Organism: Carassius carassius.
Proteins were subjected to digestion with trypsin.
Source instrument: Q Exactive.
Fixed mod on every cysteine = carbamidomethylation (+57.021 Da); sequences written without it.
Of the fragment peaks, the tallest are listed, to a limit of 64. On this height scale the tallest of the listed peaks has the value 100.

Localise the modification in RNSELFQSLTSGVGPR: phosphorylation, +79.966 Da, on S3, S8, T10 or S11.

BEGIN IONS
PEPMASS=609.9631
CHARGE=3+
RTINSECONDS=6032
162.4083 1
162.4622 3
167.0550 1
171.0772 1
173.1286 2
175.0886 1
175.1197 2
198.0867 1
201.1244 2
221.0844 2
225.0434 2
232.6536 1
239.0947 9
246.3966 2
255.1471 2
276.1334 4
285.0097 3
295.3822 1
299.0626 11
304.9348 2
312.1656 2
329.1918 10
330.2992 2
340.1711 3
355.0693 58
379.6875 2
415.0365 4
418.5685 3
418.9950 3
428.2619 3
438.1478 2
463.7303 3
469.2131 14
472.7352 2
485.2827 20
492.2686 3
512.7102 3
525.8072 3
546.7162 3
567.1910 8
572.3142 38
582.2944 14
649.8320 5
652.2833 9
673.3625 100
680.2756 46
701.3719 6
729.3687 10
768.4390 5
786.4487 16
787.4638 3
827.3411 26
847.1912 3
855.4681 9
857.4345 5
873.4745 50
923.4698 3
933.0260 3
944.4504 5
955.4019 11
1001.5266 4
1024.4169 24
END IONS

The site turns out to be S3: RNS[+79.9663]ELFQSLTSGVGPR. When tested against b5 at 680.2756, b6 at 827.3411 and y9 at 873.4745, the placement at S3 holds and the placement at S8 does not. y7 at 673.3625, b5 at 680.2756 and y9 at 873.4745 can be explained by S3 but not by T10. The fragment evidence, y7 at 673.3625, b5 at 680.2756 and y9 at 873.4745, agrees with S3 but not with S11.

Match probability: 0.99
Ion assignments: {"173.1286": "internal SL-CO", "175.1197": "y1", "201.1244": "internal SL", "255.1471": "y2-NH3", "276.1334": "internal FQ", "312.1656": "y3-NH3", "329.1918": "y3", "340.1711": "b3-H3PO4", "428.2619": "y4", "438.1478": "b3", "469.2131": "b4-H3PO4", "472.7352": "b8-H3PO4^2+", "485.2827": "y5", "492.2686": "y10-H2O^2+", "512.7102": "b8-H2O^2+", "567.1910": "b4", "572.3142": "y6", "582.2944": "b5-H3PO4", "652.2833": "a5", "673.3625": "y7", "680.2756": "b5", "729.3687": "b6-H3PO4", "768.4390": "y8-H2O", "786.4487": "y8", "827.3411": "b6", "855.4681": "y9-H2O", "857.4345": "b7-H3PO4", "873.4745": "y9", "944.4504": "b8-H3PO4", "955.4019": "b7", "1001.5266": "y10", "1024.4169": "b8-H2O"}